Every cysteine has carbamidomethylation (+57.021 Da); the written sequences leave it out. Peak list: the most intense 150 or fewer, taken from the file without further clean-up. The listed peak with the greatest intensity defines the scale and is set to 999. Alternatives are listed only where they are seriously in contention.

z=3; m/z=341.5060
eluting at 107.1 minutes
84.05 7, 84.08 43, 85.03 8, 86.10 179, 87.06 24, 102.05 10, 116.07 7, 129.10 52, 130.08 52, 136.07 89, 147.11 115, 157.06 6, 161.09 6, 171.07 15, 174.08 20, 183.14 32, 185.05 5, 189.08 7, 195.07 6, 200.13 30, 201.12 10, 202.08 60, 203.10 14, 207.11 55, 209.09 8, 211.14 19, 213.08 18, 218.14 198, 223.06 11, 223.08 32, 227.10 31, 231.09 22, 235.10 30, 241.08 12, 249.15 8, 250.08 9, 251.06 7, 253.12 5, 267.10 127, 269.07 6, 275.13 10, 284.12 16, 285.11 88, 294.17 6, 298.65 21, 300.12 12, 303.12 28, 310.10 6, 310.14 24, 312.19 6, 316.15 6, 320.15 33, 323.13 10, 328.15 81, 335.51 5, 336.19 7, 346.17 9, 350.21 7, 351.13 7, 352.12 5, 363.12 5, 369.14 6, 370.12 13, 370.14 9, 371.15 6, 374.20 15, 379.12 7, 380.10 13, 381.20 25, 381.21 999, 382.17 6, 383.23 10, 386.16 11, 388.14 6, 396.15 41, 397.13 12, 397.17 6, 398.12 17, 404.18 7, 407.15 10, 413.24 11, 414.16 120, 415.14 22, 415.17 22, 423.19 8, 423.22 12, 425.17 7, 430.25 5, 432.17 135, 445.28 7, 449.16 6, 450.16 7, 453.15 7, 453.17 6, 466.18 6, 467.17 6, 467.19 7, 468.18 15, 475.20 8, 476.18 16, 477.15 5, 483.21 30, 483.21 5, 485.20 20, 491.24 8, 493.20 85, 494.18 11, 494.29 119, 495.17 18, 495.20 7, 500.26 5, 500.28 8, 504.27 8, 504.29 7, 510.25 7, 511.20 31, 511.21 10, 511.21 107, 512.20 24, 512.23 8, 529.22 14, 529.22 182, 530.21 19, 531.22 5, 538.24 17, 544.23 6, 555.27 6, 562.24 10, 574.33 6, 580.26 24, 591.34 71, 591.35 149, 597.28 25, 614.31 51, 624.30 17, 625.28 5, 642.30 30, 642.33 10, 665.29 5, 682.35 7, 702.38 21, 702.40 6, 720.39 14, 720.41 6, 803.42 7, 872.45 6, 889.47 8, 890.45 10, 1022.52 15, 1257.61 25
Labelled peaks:
* 218.14 = y2 +AK
* 381.21 = y3 +Y
* 494.29 = y4 +I
* 591.35 = y5 +P
* 720.39 = y6 +E
* 303.12 = b3 +NST
* 432.17 = b4 +E
* 529.22 = b5 +P
* 642.30 = b6 +I
* 130.08 = y1-NH3
* 574.33 = y5-NH3
* 702.38 = y6-H2O
* 803.42 = y7-H2O
* 890.45 = y8-H2O
* 185.05 = b2-NH3
* 285.11 = b3-H2O
* 414.16 = b4-H2O
* 415.14 = b4-NH3
* 511.21 = b5-H2O
* 624.30 = b6-H2O
* 625.28 = b6-NH3
* 87.06 = a1
* 174.08 = a2
* 275.13 = a3
* 614.31 = a6
* 335.51 = prec-H2O+++
* 231.09 = internal-TE
* 310.14 = internal-TEP-H2O
* 328.15 = internal-TEP
* 374.20 = internal-PIY
* 84.08 = imm. K-NH3
* 86.10 = imm. L/I
* 102.05 = imm. E
* 136.07 = imm. Y
Match: NSTEPIYAK
Match confidence: very likely
Modified residues: none | Molecular formula: C45H71N11O16 | Protein: Cytotoxicity-associated immunodominant antigen (cagA, P55980) | Residues: 893-901 | Species: Helicobacter pylori | Precursor neutral mass: 1021.496 Da | Order not fixed by the main ion series: N1-T3, A8-K9

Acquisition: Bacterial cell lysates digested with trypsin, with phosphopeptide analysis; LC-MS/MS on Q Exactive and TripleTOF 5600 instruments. Recorded for this sample: organism: Helicobacter pylori. Enzyme: trypsin.